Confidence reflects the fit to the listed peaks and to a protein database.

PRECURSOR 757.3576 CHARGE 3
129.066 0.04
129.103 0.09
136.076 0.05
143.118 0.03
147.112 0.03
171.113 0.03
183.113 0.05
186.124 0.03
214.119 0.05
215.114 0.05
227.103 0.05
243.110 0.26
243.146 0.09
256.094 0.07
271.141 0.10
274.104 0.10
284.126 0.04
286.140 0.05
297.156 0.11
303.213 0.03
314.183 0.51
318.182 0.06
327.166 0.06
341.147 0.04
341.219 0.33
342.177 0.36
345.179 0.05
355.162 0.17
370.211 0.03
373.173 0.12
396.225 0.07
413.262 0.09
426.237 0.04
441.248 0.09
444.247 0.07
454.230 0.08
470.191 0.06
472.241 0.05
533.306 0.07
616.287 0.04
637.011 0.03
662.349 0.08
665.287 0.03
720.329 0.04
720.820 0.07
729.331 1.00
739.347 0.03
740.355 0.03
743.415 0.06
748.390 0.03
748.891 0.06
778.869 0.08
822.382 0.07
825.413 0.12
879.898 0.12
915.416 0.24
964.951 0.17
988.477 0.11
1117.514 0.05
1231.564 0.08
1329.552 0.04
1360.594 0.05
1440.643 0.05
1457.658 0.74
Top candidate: AGGGVVADSVPENEYYETERK
Reliability: very strong
Monoisotopic mass: 2269.0499 Da; Intensity explained: 76%; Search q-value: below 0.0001; Taxon: Methanococcus maripaludis; Observed mass: 2269.051 Da; Residues the ladder does not order: A1-G2, T18-E19
Interpreted peaks:
129.066  b2
129.103  y1-H2O
136.076  Y immonium
143.118  int. VA-CO
147.112  y1
171.113  int. VA
214.119  int. GGV
215.114  a4
227.103  int. PE
243.110  b4
256.094  int. ADS-H2O
271.141  int. GGGV
274.104  int. ADS
286.140  int. VAD
303.213  y2
314.183  a5
341.147  int. PEN
342.177  b5
373.173  int. VADS
441.248  b6
470.191  int. PENE
533.306  y4
616.287  y9^2
662.349  y5
720.329  y11-H2O^2
720.820  y11-NH3^2
729.331  y11^2
778.869  y12^2
822.382  y13^2
825.413  y6
879.898  y14^2
915.416  y15^2
964.951  y16^2
988.477  y7
1117.514  y8
1231.564  y9
1360.594  y10
1440.643  y11-NH3
1457.658  y11

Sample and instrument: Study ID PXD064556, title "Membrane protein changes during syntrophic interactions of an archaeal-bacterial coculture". Organisms in this study: Nitratidesulfovibrio vulgaris str. Hildenborough and Methanococcus maripaludis S2. The sample: treatment: monoculture; material: whole cells; medium: CCMA medium, anaerobic, 37 °C; time: stationary phase. The protein sample was treated with trypsin for digestion. Which instrument and fragmentation? Orbitrap Exploris 480 and HCD.